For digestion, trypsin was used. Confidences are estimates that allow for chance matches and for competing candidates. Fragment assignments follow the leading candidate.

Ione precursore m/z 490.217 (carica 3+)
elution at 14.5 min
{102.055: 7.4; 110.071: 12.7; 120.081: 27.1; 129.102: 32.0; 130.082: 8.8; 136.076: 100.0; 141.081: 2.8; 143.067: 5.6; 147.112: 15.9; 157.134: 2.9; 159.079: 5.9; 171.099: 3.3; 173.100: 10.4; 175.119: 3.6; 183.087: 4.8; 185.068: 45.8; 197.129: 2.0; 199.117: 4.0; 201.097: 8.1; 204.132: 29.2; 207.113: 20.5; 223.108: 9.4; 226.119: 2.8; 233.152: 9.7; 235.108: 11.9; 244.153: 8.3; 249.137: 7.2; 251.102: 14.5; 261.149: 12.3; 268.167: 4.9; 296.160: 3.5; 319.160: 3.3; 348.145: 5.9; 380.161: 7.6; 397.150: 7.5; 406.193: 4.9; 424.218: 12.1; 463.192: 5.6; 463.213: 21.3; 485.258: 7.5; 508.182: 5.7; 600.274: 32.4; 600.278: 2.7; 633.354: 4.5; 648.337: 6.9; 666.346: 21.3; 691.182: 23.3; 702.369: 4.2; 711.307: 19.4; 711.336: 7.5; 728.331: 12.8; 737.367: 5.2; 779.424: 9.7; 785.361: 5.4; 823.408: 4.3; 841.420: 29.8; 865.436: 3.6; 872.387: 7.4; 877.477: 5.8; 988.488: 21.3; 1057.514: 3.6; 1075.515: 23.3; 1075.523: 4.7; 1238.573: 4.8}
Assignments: [(147.11, "y1 +K"), (204.13, "y2 +G"), (319.16, "y3 +D"), (406.19, "y4 +S"), (463.21, "y5 +G"), (600.27, "y6 +H"), (728.33, "y7 +Q"), (841.42, "y8 +I"), (988.49, "y9 +F"), (1075.52, "y10 +S"), (1238.57, "y11 +Y"), (129.10, "y1-H2O"), (223.11, "y5-H2O²⁺"), (711.31, "y7-NH3"), (823.41, "y8-H2O"), (1057.51, "y10-H2O"), (207.11, "internal-SF-CO"), (235.11, "internal-SF"), (251.10, "internal-YS"), (110.07, "Imm-H"), (120.08, "Imm-F"), (136.08, "Imm-Y")]
Match: DDYSFIQHGSDGK (0.99)
Modifications: none | Calculated mass: 1467.6266 Da | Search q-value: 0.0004 | Observed mass: 1467.629 Da | Residues the ladder does not order: none